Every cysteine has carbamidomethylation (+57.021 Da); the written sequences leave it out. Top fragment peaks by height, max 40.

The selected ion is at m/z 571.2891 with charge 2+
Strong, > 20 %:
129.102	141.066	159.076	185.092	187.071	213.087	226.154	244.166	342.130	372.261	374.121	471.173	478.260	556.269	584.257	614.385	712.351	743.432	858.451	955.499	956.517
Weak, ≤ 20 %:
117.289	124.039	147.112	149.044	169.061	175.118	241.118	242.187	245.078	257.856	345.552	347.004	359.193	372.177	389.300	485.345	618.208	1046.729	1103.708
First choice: GQ[+0.9840]PDEELKPK
Confidence in the match: 0.99
Also possible: none in contention
Modifications: deamidation on Q2
Molecular formula: C49H80N12O19
Explained intensity: 80%
Bond coverage: 8 of 9
Source protein: Tyrosine--tRNA ligase, cytoplasmic (YARS1, P54577)
Organism: Homo sapiens
Precursor neutral mass: 1140.564 Da
Residues whose order the peaks leave open: G1-Q2
Fragment annotation:
129.102 y1-H2O
147.112 y1
159.076 a2
169.061 b2-H2O
185.092 int PD-CO
187.071 b2
213.087 int PD
226.154 y2-H2O
242.187 int LK
244.166 y2
245.078 int DE
342.130 int Q[+0.9840]PD
372.177 int EEL
372.261 y3
374.121 int DEE
471.173 int Q[+0.9840]PDE
478.260 y8^2+
485.345 y4
584.257 int PDEEL
614.385 y5
712.351 int PDEELK
743.432 y6
858.451 y7
955.499 y8

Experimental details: Taxonomy: Homo sapiens. Protein digestion was performed with trypsin. The method of fragmentation was HCD.